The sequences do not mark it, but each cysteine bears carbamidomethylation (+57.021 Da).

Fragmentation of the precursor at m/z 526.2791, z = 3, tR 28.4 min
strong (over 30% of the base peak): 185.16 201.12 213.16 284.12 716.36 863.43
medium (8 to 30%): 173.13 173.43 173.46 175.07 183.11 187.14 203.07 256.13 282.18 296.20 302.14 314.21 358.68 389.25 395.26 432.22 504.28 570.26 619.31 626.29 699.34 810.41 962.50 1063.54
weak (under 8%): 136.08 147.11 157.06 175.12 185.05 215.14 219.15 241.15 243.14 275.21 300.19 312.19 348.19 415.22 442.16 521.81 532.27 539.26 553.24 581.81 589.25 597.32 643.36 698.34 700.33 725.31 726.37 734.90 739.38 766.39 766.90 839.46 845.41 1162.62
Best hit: DSVIVTVFPDDNKK
Confidence: 99%
Cleavages seen: 12 of 13
From protein: Pyridoxal-phosphate dependent protein (srpG2, D5RAF5)
Observed mass: 1575.815 Da
Order not fixed by the main ion series: D1-S2
Peak labels:
y1 +K	147.11
y2 +K	275.21
y3 +N	389.25
y4 +D	504.28
y5 +D	619.31
y6 +P	716.36
y6²⁺	358.68
y7 +F	863.43
y7²⁺	432.22
y8 +V	962.50
y9 +T	1063.54
y9²⁺	532.27
y10 +V	1162.62
y10²⁺	581.81
b2 +DS	203.07
b3 +V	302.14
b4 +I	415.22
y6-NH3	699.34
y7-H2O	845.41
b2-H2O	185.05
b3-H2O	284.12
b6-H2O	597.32
a2	175.07
int. VT-CO	173.13
int. VT-H2O	183.11
int. VI-CO	185.16
int. VT	201.12
int. VI	213.16
int. SVI-H2O	282.18
int. IVT-H2O	296.20
int. SVI	300.19
int. IVT	314.21
int. TVF	348.19
int. PDDN	442.16
int. PDDNK	570.26

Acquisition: The sample analysed here came from Fusobacterium nucleatum subsp. nucleatum ATCC 23726. Sample conditions: strain: ATCC 23726. Protein cleavage by trypsin. Acquired on Orbitrap Fusion with HCD.